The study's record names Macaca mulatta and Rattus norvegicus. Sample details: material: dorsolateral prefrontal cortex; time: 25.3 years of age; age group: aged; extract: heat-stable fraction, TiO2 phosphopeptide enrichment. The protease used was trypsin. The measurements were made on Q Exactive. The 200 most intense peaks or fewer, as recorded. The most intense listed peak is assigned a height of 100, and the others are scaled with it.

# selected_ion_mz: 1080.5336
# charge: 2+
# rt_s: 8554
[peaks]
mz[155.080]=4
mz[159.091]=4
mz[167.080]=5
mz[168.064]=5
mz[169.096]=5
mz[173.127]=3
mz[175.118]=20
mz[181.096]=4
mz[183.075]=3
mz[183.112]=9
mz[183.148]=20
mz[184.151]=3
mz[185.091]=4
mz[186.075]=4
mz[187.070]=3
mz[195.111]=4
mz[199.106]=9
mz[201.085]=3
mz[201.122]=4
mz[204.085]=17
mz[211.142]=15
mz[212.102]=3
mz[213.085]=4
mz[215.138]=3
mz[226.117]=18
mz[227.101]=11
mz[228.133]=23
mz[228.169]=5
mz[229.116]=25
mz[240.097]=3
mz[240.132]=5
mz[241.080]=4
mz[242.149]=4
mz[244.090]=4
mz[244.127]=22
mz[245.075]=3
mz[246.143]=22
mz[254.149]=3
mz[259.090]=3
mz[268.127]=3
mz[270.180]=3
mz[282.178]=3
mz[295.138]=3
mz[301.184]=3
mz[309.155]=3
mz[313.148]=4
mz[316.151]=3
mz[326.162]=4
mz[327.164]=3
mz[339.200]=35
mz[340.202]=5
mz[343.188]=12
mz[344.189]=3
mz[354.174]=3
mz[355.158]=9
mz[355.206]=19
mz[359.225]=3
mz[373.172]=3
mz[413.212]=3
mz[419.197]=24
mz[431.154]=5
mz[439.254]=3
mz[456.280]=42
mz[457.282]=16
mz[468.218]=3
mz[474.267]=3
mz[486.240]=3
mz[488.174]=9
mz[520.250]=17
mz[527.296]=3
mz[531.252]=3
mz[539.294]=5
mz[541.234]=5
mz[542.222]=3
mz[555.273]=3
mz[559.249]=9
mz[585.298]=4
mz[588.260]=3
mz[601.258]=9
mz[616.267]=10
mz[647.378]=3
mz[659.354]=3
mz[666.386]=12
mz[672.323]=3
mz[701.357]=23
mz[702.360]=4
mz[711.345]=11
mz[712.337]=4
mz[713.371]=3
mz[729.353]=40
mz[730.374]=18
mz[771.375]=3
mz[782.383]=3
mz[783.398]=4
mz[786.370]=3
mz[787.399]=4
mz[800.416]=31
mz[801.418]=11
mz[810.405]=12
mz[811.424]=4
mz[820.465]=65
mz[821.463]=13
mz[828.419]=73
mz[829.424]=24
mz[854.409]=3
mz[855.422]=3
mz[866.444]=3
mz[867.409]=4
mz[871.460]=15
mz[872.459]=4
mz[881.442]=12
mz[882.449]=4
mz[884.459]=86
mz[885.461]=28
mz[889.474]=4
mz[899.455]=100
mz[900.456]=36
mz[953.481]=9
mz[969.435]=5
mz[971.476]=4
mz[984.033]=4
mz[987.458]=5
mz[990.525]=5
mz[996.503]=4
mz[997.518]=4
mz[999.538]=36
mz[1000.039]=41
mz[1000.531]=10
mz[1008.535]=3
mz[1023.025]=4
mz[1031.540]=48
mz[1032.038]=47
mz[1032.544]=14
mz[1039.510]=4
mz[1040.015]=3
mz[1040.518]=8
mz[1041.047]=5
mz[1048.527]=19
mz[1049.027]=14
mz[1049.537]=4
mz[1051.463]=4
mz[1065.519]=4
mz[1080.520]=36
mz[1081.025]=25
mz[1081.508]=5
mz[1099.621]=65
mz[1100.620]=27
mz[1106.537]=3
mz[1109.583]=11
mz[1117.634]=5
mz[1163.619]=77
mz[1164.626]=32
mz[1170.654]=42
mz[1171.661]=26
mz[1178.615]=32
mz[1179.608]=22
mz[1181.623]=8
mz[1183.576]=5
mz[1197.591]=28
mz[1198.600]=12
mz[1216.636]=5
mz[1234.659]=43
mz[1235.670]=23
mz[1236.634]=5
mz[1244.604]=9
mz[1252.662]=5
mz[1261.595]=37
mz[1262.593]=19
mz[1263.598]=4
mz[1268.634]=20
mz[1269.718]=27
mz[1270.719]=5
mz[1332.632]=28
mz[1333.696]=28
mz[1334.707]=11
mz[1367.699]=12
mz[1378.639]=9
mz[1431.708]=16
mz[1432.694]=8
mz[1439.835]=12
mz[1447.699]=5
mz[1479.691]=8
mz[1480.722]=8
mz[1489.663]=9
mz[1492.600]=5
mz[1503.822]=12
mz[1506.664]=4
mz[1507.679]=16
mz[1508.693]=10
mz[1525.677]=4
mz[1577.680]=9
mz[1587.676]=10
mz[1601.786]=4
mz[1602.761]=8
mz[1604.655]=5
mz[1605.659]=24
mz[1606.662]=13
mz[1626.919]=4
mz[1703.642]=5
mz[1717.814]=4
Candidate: KDEWGLVAPIS[Phospho]PGPLTPM[Oxidation]R
Conf.: firm
Other candidates: none close
PTMs: phosphorylation on S11 and oxidation on M18 | Chemical formula: C94H151N24O30PS | Calculated monoisotopic mass: 2159.0486 Da | Residues whose order the peaks leave open: K1-D2, G13-L15, P17-M18
Peak assignments: 155.080 int(PG), 159.091 immonium W, 169.096 int(AP), 175.118 y(1), 181.096 int(TP-H2O), 183.148 int(PI-CO), 184.151 int(PI-CO) M+1, 199.106 int(TP), 211.142 int(PI), 215.138 int(LT), 226.117 b(2)-H2O, 227.101 b(2)-NH3, 244.127 b(2), 245.075 int(DE), 270.180 int(GLV), 282.178 int(API), 355.158 b(3)-H2O, 355.206 y(3)-CH4SO, 373.172 b(3), 419.197 y(3), 431.154 int(DEW), 488.174 int(DEWG), 520.250 y(4), 531.252 a(4), 541.234 b(4)-H2O, 542.222 b(4)-NH3, 559.249 b(4), 616.267 b(5), 666.386 y(6)-CH4SO, 701.357 a(6), 702.360 a(6) M+1, 711.345 b(6)-H2O, 729.353 b(6), 787.399 y(7), 810.405 b(7)-H2O, 820.465 y(8)-CH4SO, 821.463 y(8)-CH4SO M+1, 828.419 b(7), 829.424 b(7) M+1, 866.444 y(8)-H2O, 871.460 a(8), 872.459 a(8) M+1, 881.442 b(8)-H2O, 882.449 b(8)-H2O M+1, 884.459 y(8), 885.461 y(8) M+1, 899.455 b(8), 900.456 b(8) M+1, 953.481 y(9)-H3PO4, 987.458 y(9)-CH4SO, 996.503 b(9), 1031.540 prec-H3PO4^2, 1032.038 prec-H3PO4^2 M+1, 1032.544 prec-H3PO4^2 M+2, 1048.527 prec-CH4SO^2, 1049.027 prec-CH4SO^2 M+1, 1049.537 prec-CH4SO^2 M+2, 1051.463 y(9), 1080.520 prec^2, 1081.025 prec^2 M+1, 1109.583 b(10), 1163.619 y(11)-H3PO4, 1164.626 y(11)-H3PO4 M+1, 1178.615 b(11)-H3PO4, 1197.591 y(11)-CH4SO, 1198.600 y(11)-CH4SO M+1, 1234.659 y(12)-H3PO4, 1235.670 y(12)-H3PO4 M+1, 1261.595 y(11), 1262.593 y(11) M+1, 1263.598 y(11) M+2, 1268.634 y(12)-CH4SO, 1332.632 y(12), 1367.699 y(13)-CH4SO, 1431.708 y(13), 1503.822 y(15)-H3PO4, 1601.786 y(15)